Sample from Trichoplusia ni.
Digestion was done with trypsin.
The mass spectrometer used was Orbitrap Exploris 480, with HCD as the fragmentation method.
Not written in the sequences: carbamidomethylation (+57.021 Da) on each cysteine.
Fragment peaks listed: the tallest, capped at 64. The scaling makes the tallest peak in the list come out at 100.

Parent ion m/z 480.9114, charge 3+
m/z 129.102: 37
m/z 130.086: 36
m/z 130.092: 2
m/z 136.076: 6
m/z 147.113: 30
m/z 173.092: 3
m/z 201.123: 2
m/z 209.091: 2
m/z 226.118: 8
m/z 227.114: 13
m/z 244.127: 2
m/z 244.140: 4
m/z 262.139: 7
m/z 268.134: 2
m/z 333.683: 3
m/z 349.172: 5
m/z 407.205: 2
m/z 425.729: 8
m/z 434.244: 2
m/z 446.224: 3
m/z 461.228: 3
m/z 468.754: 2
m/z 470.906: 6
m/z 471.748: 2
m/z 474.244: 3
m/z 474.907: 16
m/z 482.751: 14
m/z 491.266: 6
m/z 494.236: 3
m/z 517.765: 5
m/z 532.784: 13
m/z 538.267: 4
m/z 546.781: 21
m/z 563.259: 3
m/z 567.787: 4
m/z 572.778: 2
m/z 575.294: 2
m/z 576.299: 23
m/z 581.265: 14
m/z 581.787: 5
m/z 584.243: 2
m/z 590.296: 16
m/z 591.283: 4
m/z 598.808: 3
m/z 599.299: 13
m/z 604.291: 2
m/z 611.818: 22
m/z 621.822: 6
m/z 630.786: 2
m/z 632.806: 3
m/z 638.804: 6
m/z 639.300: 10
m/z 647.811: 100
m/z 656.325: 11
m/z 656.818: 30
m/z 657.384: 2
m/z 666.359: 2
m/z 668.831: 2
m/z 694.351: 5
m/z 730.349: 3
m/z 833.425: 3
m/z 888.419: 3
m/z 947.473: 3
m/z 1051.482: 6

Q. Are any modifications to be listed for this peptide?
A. Nope.

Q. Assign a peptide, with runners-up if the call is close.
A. SRYSSIRNQSDK
Conf.: confident, 99%

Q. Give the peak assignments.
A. y1-H2O 129.102, y1-NH3 130.086, immonium Y 136.076, y1 147.113, internal SI 201.123, b2-NH3 227.114, y2-H2O 244.127, b2 244.140, y2 262.139, y3 349.172, b3 407.205, b7++ 425.729, y8++ 474.244, p-H2O+++ 474.907, b8++ 482.751, b4 494.236, y9++ 517.765, b9-NH3++ 538.267, b9++ 546.781, b5-H2O 563.259, b5 581.265, b10-NH3++ 581.787, b10++ 590.296, y10++ 599.299, b11-H2O++ 638.804, b11-NH3++ 639.300, b11++ 647.811, a6 666.359, y11-NH3++ 668.831, b6 694.351, y6-NH3 730.349, b7-NH3 833.425

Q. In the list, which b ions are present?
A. b2, b3, b4, b5, b6, b7, b8, b9, b10 and b11.

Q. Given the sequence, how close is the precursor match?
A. theoretical_mz=480.9112; error=+0.5 ppm.